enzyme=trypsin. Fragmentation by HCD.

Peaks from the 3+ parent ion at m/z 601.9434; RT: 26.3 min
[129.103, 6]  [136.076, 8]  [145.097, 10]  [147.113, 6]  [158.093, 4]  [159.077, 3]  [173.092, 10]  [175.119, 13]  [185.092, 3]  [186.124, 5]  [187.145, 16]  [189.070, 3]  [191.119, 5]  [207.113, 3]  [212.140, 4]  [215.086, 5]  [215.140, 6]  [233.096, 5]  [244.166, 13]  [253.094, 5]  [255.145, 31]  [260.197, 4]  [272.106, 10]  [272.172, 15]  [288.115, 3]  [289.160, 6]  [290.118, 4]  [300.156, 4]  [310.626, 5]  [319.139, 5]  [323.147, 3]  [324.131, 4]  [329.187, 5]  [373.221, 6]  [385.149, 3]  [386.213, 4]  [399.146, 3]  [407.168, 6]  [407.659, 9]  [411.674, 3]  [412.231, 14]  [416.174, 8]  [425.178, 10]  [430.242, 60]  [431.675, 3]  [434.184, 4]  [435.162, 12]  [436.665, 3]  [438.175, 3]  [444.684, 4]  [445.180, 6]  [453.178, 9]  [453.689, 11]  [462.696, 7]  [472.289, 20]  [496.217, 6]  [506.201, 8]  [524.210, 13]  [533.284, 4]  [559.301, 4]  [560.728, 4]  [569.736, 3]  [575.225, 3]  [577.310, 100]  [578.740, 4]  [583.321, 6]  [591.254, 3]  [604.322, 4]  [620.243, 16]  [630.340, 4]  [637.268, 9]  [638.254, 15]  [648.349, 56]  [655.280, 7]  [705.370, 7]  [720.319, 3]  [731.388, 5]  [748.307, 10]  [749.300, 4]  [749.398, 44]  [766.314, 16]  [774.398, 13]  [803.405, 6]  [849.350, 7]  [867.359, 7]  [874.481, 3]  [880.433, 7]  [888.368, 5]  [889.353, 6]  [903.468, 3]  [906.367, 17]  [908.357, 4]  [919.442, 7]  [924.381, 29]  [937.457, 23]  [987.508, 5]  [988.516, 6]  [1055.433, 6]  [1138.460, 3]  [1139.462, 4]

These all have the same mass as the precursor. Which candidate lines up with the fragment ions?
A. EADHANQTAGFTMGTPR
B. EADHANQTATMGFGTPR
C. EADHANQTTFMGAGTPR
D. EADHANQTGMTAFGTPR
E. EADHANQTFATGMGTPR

EADHANQTGMTAFGTPR, option D. Matches (b and y ions) = 11 for A, 13 for B, 11 for C, 20 for D and 11 for E.

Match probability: 99%
Labelled peaks: 158.093 y1-NH3; 159.077 internal-TG; 173.092 a2; 175.119 y1; 189.070 internal-GM; 207.113 y4-NH3²⁺; 215.086 internal-MT-H2O; 233.096 internal-MT; 253.094 internal-DH; 255.145 y2-NH3; 272.106 internal-TGM-H2O; 272.172 y2; 289.160 y5²⁺; 290.118 internal-TGM; 310.626 b6-H2O²⁺; 323.147 internal-HAN; 324.131 internal-ADH; 373.221 y3; 412.231 y4-H2O; 425.178 b8-H2O²⁺; 430.242 y4; 434.184 b8²⁺; 435.162 b4-H2O; 438.175 internal-DHAN; 453.178 b4; 453.689 b9-H2O²⁺; 462.696 b9²⁺; 496.217 a5; 506.201 b5-H2O; 524.210 b5; 559.301 y5-H2O; 569.736 b11-H2O²⁺; 577.310 y5; 578.740 b11²⁺; 620.243 b6-H2O; 630.340 y6-H2O; 638.254 b6; 648.349 y6; 731.388 y7-H2O; 748.307 b7-H2O; 749.398 y7; 766.314 b7; 849.350 b8-H2O; 867.359 b8; 880.433 y8; 906.367 b9-H2O; 919.442 y9-H2O; 924.381 b9; 937.457 y9; 1055.433 b10; 1138.460 b11-H2O; 1139.462 b11-H2O isotope